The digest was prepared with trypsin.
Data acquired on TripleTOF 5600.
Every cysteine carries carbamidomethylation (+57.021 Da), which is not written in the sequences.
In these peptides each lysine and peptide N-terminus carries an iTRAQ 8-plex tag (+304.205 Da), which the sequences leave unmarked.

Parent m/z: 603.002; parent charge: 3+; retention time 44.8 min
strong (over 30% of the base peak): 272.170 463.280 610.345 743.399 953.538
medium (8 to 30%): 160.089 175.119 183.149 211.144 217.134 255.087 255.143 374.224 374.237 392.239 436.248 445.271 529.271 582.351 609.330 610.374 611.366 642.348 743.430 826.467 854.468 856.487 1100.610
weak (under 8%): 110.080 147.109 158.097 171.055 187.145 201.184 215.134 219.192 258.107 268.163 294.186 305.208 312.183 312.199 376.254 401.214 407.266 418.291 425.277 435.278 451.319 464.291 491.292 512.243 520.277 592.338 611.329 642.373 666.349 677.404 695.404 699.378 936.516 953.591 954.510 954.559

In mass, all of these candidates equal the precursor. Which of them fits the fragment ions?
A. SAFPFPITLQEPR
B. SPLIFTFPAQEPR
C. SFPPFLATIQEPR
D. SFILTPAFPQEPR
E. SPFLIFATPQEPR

A = SAFPFPITLQEPR. Totals of matched b and y ions: 13 for A, 5 for B, 7 for C, 5 for D and 5 for E.

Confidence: very high
Identified fragments: {"175.119": "y1", "183.149": "PI-28 internal", "211.144": "PI internal", "255.143": "y2-17", "258.107": "QE internal", "272.170": "y2", "392.239": "b1", "401.214": "y3", "425.277": "PITL internal", "445.271": "b2-18", "463.280": "b2", "512.243": "y4-17", "529.271": "y4", "582.351": "a3", "592.338": "b3-18", "610.345": "b3", "642.348": "y5", "699.378": "y12-18^2", "743.399": "y6", "854.468": "b5", "856.487": "y7", "936.516": "y8-17", "953.538": "y8", "1100.610": "y9"}